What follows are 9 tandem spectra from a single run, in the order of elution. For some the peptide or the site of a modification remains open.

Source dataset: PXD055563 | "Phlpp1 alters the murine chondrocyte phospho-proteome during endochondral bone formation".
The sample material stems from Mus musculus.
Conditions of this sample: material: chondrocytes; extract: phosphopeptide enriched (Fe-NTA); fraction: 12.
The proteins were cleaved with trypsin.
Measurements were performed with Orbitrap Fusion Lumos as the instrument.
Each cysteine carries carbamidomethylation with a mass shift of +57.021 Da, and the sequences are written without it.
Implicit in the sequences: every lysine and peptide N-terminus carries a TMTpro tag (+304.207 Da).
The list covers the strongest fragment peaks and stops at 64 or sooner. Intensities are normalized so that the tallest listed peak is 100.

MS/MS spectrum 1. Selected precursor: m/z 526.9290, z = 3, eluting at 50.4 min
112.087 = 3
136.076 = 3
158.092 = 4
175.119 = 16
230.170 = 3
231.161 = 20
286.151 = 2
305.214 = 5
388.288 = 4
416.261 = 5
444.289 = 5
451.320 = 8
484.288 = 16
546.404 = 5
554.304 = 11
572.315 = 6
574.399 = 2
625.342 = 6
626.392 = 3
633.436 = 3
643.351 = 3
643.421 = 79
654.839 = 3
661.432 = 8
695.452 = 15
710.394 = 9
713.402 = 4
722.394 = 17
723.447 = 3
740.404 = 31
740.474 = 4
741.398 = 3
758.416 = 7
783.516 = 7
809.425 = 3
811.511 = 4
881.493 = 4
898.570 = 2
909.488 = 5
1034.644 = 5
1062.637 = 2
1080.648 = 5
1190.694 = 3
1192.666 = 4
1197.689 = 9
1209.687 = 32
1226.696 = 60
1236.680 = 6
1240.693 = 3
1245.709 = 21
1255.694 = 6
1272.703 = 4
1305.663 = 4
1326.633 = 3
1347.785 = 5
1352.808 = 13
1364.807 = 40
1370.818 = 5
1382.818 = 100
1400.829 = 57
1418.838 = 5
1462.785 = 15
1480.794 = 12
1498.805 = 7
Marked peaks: y1 175.119, y3 416.261, b1++ 231.161, b2 574.399, b3 741.398, b5 909.488, y1-NH3 158.092, y2-NH3 286.151, y5-H3PO4 572.315, y6-H3PO4 643.351, y7-H3PO4 740.404, b3-H3PO4 643.421, b4-H3PO4 740.474, b5-H3PO4 811.511, a2 546.404, a3 713.402, a5 881.493, immonium R-NH3 112.087, intact tag 305.214
Proposed peptide: RIS[Phospho]PASS[Phospho]LQR [0.65]; or RIS[Phospho]PAS[Phospho]SLQR [0.35]
Positional isomers that this scan does not fully resolve.
Protein: SH3 and PX domain-containing protein 2A (Sh3pxd2a, O89032)
Location: 590-599
Precursor neutral mass: 1577.765 Da

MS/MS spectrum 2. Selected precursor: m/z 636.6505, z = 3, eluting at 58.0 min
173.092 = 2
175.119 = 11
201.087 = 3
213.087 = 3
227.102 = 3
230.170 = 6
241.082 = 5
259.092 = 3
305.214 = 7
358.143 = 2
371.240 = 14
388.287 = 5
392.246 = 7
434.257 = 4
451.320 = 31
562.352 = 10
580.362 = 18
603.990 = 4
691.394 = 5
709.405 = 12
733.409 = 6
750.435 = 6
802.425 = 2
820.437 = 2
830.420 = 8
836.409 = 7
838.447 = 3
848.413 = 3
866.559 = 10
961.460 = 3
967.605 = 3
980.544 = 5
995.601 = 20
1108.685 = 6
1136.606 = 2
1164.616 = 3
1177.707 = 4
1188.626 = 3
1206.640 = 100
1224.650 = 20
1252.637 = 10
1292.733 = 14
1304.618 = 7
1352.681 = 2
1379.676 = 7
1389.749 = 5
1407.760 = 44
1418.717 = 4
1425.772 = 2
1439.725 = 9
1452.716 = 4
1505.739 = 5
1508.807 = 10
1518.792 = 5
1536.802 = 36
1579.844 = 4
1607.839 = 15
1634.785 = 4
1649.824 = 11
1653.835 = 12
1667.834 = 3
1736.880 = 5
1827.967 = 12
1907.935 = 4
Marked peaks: y1 175.119, y3 371.240, y7 848.413, y11 1304.618, b1 392.246, b5 830.420, b6 961.460, y7-H3PO4 750.435, y9-H3PO4 980.544, y11-H3PO4 1206.640, y13-H3PO4 1418.717, b11-H3PO4 1439.725, a5 802.425, parent-H3PO4+++ 603.990, parent 1907.935, int. PEM 358.143, intact tag 305.214
Proposed peptide: SPDPEMVPRGS[Phospho]PVR [0.99]
Modified residues: phosphorylation on S11
Protein: Protein transport protein Sec16A (Sec16a, E9QAT4)
Location: 2043-2056
Precursor neutral mass: 1906.930 Da

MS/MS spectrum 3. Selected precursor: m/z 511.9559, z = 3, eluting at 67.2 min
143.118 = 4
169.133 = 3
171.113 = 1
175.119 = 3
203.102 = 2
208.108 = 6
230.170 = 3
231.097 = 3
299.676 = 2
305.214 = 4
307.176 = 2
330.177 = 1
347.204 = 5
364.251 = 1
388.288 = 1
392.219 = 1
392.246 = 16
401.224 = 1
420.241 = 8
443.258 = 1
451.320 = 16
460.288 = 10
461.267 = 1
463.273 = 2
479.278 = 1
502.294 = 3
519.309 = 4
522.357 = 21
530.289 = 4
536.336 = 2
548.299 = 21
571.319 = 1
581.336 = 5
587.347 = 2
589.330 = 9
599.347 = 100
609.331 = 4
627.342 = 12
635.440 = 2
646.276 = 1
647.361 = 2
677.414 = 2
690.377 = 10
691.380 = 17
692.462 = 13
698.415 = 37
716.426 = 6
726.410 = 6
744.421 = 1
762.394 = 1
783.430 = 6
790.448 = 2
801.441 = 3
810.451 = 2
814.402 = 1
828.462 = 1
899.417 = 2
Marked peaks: y1 451.320, y2 522.357, y3 635.440, y4 692.462, b1 392.246, b2 479.278, b3 646.276, b6 899.417, b2-H2O 461.267, b3-H3PO4 548.299, b5-H3PO4 744.421, b6-H3PO4 801.441, a1 364.251, intact tag 305.214
Proposed peptide: SSS[Phospho]PVGLAK [0.98]
Modified residues: phosphorylation on S3
Protein: Eukaryotic translation initiation factor 4E transporter (Eif4enif1, Q9EST3)
Location: 947-955
Precursor neutral mass: 1532.846 Da

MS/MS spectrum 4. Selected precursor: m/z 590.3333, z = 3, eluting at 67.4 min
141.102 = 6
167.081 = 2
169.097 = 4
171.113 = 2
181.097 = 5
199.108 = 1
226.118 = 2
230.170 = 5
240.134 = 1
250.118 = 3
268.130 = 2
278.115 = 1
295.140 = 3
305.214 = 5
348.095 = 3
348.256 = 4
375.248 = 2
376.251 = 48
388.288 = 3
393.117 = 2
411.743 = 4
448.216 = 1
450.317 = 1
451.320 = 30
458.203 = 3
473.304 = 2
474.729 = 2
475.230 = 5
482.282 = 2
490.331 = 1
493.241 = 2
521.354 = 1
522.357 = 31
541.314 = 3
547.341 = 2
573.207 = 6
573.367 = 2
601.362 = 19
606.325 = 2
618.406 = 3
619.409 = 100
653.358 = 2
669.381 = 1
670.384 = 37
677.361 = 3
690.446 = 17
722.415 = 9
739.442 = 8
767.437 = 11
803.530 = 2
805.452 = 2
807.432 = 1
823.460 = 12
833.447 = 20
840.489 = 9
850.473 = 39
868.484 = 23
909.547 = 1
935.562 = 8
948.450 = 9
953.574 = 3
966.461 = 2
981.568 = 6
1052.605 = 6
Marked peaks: y1 451.320, y2 522.357, y3 619.409, y4 690.446, y5 803.530, b1 376.251, b2 473.304, b3 601.362, b6 966.461, b4-H3PO4 670.384, b5-H3PO4 767.437, b6-H3PO4 868.484, b6-H2O 948.450, b7-H3PO4 981.568, b8-H3PO4 1052.605, a1 348.256, a3 573.367, int. AP-CO 141.102, int. AP 169.097, int. PT-CO 171.113, int. PT-H2O 181.097, int. PT 199.108, int. PQ 226.118, int. APA 240.134, int. PQS[Phospho] 393.117, intact tag 305.214
Proposed peptide: APQS[Phospho]PTLAPAK [0.99]
Modified residues: phosphorylation on S4
Protein: Coxsackievirus and adenovirus receptor homolog (Cxadr, P97792)
Location: 329-339
Precursor neutral mass: 1767.978 Da

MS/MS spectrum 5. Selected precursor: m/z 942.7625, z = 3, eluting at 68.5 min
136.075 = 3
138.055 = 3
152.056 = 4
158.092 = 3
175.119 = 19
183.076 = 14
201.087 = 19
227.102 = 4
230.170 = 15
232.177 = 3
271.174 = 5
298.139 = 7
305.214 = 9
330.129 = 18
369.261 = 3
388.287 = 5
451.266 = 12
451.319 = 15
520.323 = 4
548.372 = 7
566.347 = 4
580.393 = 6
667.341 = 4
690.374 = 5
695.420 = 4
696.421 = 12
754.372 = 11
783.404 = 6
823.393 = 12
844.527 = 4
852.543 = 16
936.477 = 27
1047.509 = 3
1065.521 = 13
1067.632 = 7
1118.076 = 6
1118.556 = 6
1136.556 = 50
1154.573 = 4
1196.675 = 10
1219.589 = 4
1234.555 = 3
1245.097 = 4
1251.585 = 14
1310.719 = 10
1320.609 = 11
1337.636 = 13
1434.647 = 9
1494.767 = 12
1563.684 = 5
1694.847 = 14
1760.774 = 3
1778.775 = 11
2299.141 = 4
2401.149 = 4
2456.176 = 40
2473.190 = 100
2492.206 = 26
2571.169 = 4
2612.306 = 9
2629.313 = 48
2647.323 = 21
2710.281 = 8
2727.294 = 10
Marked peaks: y1 175.119, y3 451.266, y5 667.341, y6 754.372, b1++ 369.261, b2 852.543, b4 1067.632, b5 1196.675, b6 1310.719, y1-NH3 158.092, y2-NH3 271.174, y7-H3PO4 823.393, y8-H3PO4 936.477, y9-H3PO4 1065.521, y10-H3PO4 1136.556, y11-H3PO4 1251.585, b7-H3PO4++ 690.374, b8-H3PO4 1494.767, b9-H3PO4++ 783.404, b10-H3PO4 1694.847, immonium Y 136.075, intact tag 305.214
Proposed peptide: KDSQENS[Phospho]DAELS[Phospho]SSEYIR [0.98]
Modified residues: phosphorylation on S7 and phosphorylation on S12
Protein: Chromosome alignment-maintaining phosphoprotein 1 (Champ1, Q8K327)
Location: 611-628
Precursor neutral mass: 2825.266 Da

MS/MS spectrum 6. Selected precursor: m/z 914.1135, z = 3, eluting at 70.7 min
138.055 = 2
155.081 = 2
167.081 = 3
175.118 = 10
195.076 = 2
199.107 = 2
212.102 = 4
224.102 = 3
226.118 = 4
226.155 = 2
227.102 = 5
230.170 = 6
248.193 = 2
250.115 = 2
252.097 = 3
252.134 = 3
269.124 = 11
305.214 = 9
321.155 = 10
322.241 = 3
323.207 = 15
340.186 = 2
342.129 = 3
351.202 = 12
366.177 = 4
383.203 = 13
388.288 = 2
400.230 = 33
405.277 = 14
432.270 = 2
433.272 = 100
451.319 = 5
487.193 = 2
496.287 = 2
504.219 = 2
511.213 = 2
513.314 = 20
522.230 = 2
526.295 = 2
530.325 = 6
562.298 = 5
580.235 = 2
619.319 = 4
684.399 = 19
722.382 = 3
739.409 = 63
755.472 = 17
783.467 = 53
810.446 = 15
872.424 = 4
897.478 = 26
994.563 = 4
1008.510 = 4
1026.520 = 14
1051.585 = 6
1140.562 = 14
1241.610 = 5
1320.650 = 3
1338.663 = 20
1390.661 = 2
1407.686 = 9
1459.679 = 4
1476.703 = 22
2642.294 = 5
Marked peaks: y1 175.118, y3 400.230, y4 513.314, y6 739.409, y7 810.446, y8 897.478, y9 1026.520, y10 1140.562, y11 1241.610, y12 1338.663, b1 433.272, b2 530.325, b4 684.399, b5 783.467, b7 994.563, b8 1051.585, y3-NH3 383.203, y4-NH3 496.287, y6-NH3 722.382, y9-H2O 1008.510, y12-H2O 1320.650, y13-H3PO4 1407.686, a1 405.277, a5 755.472, int. PG 155.081, int. PT 199.107, int. PN 212.102, int. PQ 226.118, int. PE 227.102, int. PPG 252.134, int. PNG 269.124, int. PEL 340.186, int. PPGV 351.202, int. PNGP 366.177, int. PPGVPN 562.298, intact tag 305.214
Proposed peptide: QPPGVPNGPSS[Phospho]PTNESAPELPQR [0.95]
Modified residues: phosphorylation on S11
Protein: WAS/WASL-interacting protein family member 2 (Wipf2, Q6PEV3)
Location: 257-279
Precursor neutral mass: 2739.319 Da

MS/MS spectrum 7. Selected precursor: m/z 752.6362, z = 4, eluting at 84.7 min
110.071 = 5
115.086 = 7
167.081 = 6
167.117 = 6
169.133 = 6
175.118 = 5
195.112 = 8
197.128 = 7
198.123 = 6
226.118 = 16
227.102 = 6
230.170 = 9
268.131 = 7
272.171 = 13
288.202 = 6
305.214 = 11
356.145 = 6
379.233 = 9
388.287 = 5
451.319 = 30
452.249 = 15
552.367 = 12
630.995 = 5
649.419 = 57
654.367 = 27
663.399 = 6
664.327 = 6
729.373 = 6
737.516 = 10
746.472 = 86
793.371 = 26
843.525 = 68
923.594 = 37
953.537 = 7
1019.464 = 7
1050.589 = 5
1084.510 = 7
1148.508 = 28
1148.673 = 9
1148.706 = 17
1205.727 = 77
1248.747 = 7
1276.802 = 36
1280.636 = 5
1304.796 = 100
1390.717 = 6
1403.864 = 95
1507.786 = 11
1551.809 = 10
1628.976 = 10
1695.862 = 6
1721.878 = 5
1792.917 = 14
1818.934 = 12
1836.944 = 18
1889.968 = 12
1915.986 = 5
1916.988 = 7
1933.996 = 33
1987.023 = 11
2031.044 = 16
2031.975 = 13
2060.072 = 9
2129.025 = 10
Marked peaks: y1 451.319, y2 552.367, y3 649.419, y4 746.472, y5 843.525, b1 452.249, b3 664.327, b4 793.371, b6 1019.464, b7 1148.508, b4-CH4SO 729.373, b7-CH4SO 1084.510, b9-CH4SO 1280.636, int. EPE 356.145, intact tag 305.214
Proposed peptide: M[Oxidation]PDEPEEPVVTVSS[Phospho]PAVPPPTK [0.60]; or M[Oxidation]PDEPEEPVVTVS[Phospho]SPAVPPPTK [0.15]; or M[Oxidation]PDEPEEPVVT[Phospho]VSSPAVPPPTK [0.15]
Positional isomers that this scan does not fully resolve.
Protein: Bromodomain-containing protein 4 (Brd4, Q9ESU6)
Location: 458-479
Precursor neutral mass: 3006.516 Da

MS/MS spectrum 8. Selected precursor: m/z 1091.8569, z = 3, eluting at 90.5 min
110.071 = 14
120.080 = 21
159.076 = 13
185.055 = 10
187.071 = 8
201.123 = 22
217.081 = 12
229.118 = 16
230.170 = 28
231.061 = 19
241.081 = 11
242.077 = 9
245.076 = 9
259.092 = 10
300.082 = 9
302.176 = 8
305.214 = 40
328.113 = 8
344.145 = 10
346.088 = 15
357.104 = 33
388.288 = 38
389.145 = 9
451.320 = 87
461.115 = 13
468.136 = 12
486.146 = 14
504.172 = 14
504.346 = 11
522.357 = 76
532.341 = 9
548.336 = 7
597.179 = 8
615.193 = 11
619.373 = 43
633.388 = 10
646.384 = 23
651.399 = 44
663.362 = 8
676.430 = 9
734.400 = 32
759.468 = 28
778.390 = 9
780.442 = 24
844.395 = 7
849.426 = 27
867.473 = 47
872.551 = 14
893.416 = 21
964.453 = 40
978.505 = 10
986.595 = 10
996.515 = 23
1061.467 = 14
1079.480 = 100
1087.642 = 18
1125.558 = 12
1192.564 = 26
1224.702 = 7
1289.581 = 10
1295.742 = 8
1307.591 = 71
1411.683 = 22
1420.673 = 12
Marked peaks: b2 532.341, b3 646.384, b4 759.468, b5 872.551, b6 986.595, b7 1087.642, b8 1224.702, b9 1295.742, a2 504.346, immonium H 110.071, intact tag 305.214
Proposed peptide: NLNIINTHAY[Phospho]NQPEELVYSQPEM[Oxidation]R [0.30]; or NLNIINTHAYNQPEELVY[Phospho]SQPEM[Oxidation]R [0.30]; or NLNIINTHAYNQPEELVYS[Phospho]QPEM[Oxidation]R [0.25]
Positional isomers that this scan does not fully resolve.
Precursor neutral mass: 3272.549 Da

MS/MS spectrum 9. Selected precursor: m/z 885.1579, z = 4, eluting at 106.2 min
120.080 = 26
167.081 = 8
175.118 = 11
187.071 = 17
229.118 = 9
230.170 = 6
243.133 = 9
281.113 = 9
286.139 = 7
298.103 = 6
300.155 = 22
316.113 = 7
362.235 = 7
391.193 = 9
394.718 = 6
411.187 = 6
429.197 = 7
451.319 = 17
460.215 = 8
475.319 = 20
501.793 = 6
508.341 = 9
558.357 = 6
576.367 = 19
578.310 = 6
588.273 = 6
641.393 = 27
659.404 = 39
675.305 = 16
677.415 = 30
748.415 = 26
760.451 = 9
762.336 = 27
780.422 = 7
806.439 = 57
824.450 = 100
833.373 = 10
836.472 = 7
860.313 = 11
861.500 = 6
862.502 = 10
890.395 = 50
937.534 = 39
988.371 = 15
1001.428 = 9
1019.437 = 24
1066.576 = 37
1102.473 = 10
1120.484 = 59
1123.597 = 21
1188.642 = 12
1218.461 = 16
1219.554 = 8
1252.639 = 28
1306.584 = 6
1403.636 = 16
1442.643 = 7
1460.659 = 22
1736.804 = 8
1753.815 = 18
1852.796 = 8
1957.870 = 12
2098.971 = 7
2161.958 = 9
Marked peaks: y1 175.118, y3 391.193, y7 860.313, y9 988.371, y11 1218.461, b1 362.235, b2 475.319, b3 576.367, b4 677.415, b5 824.450, b6 937.534, b7 1066.576, b8 1123.597, b9 1252.639, y4-H3PO4 460.215, y5-H3PO4 588.273, y6-H3PO4 675.305, y7-H3PO4 762.336, y8-H3PO4 833.373, y9-H3PO4 890.395, y10-H3PO4 1019.437, y11-H3PO4 1120.484, y12-H3PO4 1219.554, y13-H3PO4 1306.584, y14-H3PO4 1403.636, y15-H3PO4 1460.659, b3-H2O 558.357, b4-H2O 659.404, b5-CH4SO 760.451, b5-H2O 806.439, b9-CH4SO 1188.642, int. EG 187.071, int. EV 229.118, int. IE 243.133, int. GEV 286.139, int. EGE-H2O 298.103, int. IEG 300.155, int. EGE 316.113, int. IEGE 429.197
Proposed peptide: GITTM[Oxidation]IEGELGEVEAEGPSVTEGASSQS[Phospho]SER [0.95]
Modified residues: oxidation on M5 and phosphorylation on S28
Protein: Protein MON2 homolog (Mon2, Q80TL7)
Location: 497-527
Precursor neutral mass: 3536.602 Da